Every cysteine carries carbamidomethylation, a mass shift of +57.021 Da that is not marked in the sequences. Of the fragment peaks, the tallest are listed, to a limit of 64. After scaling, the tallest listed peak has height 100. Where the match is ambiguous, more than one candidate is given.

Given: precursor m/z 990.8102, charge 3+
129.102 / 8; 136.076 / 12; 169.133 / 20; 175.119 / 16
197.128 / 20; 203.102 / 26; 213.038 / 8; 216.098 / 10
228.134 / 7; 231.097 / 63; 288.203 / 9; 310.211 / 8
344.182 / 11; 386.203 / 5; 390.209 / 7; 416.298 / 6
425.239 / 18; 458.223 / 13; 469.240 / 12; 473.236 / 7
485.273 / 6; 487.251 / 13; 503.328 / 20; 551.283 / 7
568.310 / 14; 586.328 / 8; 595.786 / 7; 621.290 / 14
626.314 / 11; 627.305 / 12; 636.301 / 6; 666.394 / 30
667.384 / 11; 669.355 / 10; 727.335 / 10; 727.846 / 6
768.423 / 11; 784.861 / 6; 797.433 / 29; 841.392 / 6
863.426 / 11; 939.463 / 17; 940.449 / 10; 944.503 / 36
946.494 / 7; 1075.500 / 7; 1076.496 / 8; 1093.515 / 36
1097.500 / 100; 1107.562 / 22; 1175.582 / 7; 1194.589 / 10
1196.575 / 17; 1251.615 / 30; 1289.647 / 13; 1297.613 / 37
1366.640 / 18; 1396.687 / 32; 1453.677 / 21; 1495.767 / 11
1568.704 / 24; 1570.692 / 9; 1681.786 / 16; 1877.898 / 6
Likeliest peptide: TELNYKNTEPVLDSDGSYFMYSKLR (99%)
Chemical formula: C132H200N32O44S; Monoisotopic mass: 2969.4117 Da; Error: -1.0 ppm; Intensity explained: 65%; Bonds covered: 21 of 24; Observed mass: 2969.409 Da; Stretches of unproven order: T1-E2, K6-N7, T8-E9
Assigned peaks: 136.076 -> immonium Y, 169.133 -> internal-PV-CO, 175.119 -> y(1), 197.128 -> internal-PV, 203.102 -> a(2), 216.098 -> internal-NT, 228.134 -> internal-LN, 231.097 -> b(2), 288.203 -> y(2), 310.211 -> internal-PVL, 344.182 -> b(3), 390.209 -> y(6)-H2O++, 416.298 -> y(3), 425.239 -> internal-PVLD, 458.223 -> b(4), 473.236 -> internal-KNTE, 503.328 -> y(4), 595.786 -> b(10)++, 621.290 -> b(5), 626.314 -> y(10)++, 666.394 -> y(5), 727.335 -> y(12)++, 784.861 -> y(13)++, 797.433 -> y(6), 841.392 -> y(14)++, 863.426 -> b(7), 939.463 -> y(16)++, 944.503 -> y(7), 1075.500 -> b(9)-H2O, 1076.496 -> b(9)-NH3, 1093.515 -> b(9), 1107.562 -> y(8), 1175.582 -> y(20)++, 1194.589 -> y(9), 1251.615 -> y(10), 1289.647 -> b(11), 1366.640 -> y(11), 1453.677 -> y(12), 1568.704 -> y(13), 1681.786 -> y(14), 1877.898 -> y(16)
Likely interfering peptide: TVTNAVVTVPAYFNDSQR (2+), giving 487.251 -> b(5), 1097.500 -> y(9), 1196.575 -> y(10), 1297.613 -> y(11), 1396.687 -> y(12)

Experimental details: Species of origin: Homo sapiens. Sample conditions: material: nuclear extract; genotype: doxycycline-inducible 3xFlag-VCX3A; extract: anti-Flag immunoprecipitate. Protein cleavage by trypsin. Run on Q Exactive HF, fragmented with HCD.